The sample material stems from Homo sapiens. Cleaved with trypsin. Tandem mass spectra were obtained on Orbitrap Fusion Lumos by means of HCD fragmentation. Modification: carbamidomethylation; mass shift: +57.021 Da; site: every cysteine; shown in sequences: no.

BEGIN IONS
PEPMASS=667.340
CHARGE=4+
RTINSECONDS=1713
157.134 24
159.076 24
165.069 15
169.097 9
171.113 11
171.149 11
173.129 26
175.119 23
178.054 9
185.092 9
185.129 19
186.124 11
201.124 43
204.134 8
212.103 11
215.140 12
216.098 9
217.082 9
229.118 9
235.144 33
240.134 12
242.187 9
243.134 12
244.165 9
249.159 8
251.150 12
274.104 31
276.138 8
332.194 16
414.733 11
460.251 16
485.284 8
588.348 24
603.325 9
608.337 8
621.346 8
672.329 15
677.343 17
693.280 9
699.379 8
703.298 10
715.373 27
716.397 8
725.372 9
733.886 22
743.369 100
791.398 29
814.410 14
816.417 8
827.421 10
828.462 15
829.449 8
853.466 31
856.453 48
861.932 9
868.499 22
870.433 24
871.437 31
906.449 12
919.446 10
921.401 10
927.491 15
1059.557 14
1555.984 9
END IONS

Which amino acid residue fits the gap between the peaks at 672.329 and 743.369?
With a residue mass of 71.037, alanine (A) matches the gap of 71.040.

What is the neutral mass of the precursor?
2665.331 Da, obtained as 4 × (m/z − 1.00728).

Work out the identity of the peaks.
157.134 -> a2; 159.076 -> int(SA); 185.129 -> b2; 201.124 -> int(DL-CO); 215.140 -> int(LE-CO); 217.082 -> int(ES); 229.118 -> int(DL); 243.134 -> int(LE); 251.150 -> int(IH); 274.104 -> int(SAD); 332.194 -> y3; 460.251 -> y4; 588.348 -> y5; 672.329 -> b6; 677.343 -> y11++; 699.379 -> y6-NH3; 715.373 -> a7; 725.372 -> y12-NH3++; 733.886 -> y12++; 743.369 -> b7; 791.398 -> y13++; 828.462 -> a8; 853.466 -> y7; 856.453 -> b8; 870.433 -> y15++; 927.491 -> b9

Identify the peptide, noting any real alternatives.
LADRESALASADLEEEIHQKQGQK (prob. 0.98)

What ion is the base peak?
m/z 743.369 is assigned as b7, that is, the first 7 residues (LADRESA), charge 1+.

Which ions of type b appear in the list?
b2, b6, b7, b8 and b9.

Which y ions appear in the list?
y3, y4, y5, y7, y11, y12, y13 and y15.